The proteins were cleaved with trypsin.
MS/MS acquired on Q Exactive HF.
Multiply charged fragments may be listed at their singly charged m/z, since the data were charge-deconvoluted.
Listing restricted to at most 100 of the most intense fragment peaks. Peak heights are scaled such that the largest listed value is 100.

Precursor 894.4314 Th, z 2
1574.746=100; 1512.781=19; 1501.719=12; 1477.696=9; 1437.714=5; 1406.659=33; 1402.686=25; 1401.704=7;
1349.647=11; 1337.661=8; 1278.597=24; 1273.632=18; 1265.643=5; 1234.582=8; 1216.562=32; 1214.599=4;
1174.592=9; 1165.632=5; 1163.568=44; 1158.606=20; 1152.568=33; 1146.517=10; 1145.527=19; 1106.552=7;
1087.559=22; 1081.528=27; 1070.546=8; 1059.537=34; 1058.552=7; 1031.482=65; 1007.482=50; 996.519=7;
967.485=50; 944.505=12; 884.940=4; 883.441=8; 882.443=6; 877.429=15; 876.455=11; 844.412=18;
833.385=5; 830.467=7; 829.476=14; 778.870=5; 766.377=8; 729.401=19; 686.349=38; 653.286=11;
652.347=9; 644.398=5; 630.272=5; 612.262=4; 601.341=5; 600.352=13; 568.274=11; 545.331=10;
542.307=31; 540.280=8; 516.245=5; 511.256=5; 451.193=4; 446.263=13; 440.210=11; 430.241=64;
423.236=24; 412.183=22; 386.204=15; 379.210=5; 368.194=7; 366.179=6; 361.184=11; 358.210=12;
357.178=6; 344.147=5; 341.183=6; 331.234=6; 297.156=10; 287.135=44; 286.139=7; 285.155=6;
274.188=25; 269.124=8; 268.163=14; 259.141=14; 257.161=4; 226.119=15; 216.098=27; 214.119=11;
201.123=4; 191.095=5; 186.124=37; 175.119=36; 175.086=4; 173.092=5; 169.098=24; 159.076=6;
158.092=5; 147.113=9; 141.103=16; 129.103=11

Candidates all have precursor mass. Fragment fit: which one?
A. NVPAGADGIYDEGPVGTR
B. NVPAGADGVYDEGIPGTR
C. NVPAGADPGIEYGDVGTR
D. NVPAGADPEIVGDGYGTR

NVPAGADGVYDEGIPGTR, choice B. Ion types: b and y; matched: 9 for A, 13 for B, 8 for C and 8 for D.

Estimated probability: 0.99
What each peak is: y1-17 158.092, y1 175.119, a2 186.124, b2 214.119, internal PAG 226.119, y2-17 259.141, internal PAGA 297.156, internal PAGAD 412.183, y4 430.241, y6 600.352, y16-18^2 778.870, y8 844.412, y9 1007.482, y10 1106.552, y11 1163.568, y12 1278.597, y13 1349.647, y14 1406.659, y15 1477.696, y16 1574.746